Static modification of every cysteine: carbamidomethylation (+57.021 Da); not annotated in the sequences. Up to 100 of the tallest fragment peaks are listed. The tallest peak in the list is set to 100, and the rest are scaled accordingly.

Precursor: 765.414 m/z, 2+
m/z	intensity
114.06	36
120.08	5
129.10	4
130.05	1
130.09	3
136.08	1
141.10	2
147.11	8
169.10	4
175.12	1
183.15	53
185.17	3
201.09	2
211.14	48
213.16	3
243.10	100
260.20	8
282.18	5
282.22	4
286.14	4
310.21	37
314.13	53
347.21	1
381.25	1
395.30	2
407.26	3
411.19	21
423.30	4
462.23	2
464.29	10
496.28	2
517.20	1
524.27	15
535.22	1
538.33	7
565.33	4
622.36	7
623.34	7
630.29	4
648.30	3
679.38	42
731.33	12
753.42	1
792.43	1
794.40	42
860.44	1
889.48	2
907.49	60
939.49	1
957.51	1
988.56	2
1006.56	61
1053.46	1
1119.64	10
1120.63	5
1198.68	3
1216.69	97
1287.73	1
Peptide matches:
* (ac)-AEAPIVLDGGTGFLK: near certain
PTMs: acetylation on the N-terminus
Chemical formula: C70H112N16O22
Calculated mass: 1528.8137 Da
Intensity explained: 94%
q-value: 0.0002
Protein match: Actin-related protein 2 (BJF96_g5229, A0A2J8C2V5)
Species: Verticillium dahliae
Observed mass: 1528.813 Da
Peak annotations: 243.10 = b2, 1216.69 = y12, 1006.56 = y10, 907.49 = y9, 314.13 = b3, 183.15 = int(PI-CO), 211.14 = int(PI), 794.40 = y8, 679.38 = y7, 310.21 = int(PIV), 114.06 = b1, 411.19 = b4, 524.27 = b5, 464.29 = y4, 1119.64 = y11, 260.20 = y2, 147.11 = y1, 623.34 = b6, 622.36 = y6, 538.33 = int(PIVLD), 120.08 = imm. F, 282.18 = int(API), 565.33 = y5, 169.10 = int(AP), 286.14 = a3, 423.30 = int(PIVL), 129.10 = y1-H2O, 407.26 = y3, 213.16 = int(IV), 1198.68 = y12-H2O, 130.09 = y1-NH3, 185.17 = int(IV-CO), 201.09 = int(EA), 889.48 = y9-H2O, 988.56 = y10-H2O, 141.10 = int(AP-CO), 496.28 = a5, 1287.73 = y13, 381.25 = int(APIV)

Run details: In terms of species, the sample is from Verticillium dahliae JR2. Recorded for this sample: strain: JR2; material: mycelium; medium: simulated xylem medium; time: 2 days; extract: GFP pull-down eluate. Digested with trypsin. The mass spectrometer used for acquisition was Q Exactive HF. Peaks come from MaxQuant's processed lists, in which most multiply charged fragments are given as 1+.